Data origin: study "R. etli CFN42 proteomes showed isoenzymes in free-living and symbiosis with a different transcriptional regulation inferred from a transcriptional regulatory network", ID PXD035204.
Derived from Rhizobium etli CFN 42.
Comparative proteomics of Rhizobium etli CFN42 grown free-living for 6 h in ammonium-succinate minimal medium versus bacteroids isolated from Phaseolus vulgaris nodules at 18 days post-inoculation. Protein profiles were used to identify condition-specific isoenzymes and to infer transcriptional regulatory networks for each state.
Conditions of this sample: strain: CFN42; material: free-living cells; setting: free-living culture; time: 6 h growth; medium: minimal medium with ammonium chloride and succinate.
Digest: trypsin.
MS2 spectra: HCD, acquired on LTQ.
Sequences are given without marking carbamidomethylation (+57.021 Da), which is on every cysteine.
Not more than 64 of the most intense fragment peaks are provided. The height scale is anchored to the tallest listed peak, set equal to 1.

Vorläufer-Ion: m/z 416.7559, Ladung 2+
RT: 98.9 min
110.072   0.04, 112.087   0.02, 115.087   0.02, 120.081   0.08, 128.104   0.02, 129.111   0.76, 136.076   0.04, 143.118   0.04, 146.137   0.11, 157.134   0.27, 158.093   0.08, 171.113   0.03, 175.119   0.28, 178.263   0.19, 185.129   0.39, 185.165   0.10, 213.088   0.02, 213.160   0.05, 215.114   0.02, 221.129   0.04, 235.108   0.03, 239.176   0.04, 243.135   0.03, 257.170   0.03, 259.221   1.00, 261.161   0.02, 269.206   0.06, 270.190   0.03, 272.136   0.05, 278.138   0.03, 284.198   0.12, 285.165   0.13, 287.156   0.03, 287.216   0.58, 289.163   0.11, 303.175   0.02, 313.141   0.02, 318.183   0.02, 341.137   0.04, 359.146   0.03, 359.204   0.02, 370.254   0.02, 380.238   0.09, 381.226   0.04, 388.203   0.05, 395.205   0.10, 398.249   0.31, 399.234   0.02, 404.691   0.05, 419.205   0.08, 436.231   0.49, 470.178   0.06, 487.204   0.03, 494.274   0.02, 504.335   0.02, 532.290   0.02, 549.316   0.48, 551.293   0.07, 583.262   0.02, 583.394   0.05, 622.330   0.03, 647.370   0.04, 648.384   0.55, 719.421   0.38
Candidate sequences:
  LAVLFNR (65%)
  IAVLFGGR (25%)
Different peptides fit this precursor.
Explained peaks (best match): immonium R-NH3 (112.087) | immonium F (120.081) | AV-CO internal (143.118) | a2 (157.134) | y1-NH3 (158.093) | AV internal (171.113) | y1 (175.119) | b2 (185.129) | VL-CO internal (185.165) | VL internal (213.160) | LF internal (261.161) | y2-NH3 (272.136) | b3 (284.198) | y2 (289.163) | y3-NH3 (419.205) | y3 (436.231) | y4-NH3 (532.290) | y4 (549.316) | y5 (648.384) | y6 (719.421)